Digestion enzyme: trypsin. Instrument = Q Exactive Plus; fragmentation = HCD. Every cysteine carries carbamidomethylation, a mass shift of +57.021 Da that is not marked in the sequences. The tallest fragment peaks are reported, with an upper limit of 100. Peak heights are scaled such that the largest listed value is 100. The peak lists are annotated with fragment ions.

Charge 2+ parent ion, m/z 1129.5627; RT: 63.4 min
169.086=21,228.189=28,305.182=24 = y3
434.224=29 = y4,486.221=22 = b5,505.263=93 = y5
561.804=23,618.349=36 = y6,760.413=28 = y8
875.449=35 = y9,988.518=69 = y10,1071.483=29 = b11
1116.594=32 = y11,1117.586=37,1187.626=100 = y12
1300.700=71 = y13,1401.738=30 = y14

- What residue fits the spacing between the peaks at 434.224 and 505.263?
  Between the peaks lies a gap of 71.039, matching alanine (A), for which the residue mass is 71.037.

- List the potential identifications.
  1. LGGEEGGEQTLAQLDAAIAEASK	0.99

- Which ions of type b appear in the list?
  b5 and b11.

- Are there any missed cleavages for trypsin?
  No.

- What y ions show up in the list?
  y3, y4, y5, y6, y8, y9, y10, y11, y12, y13 and y14.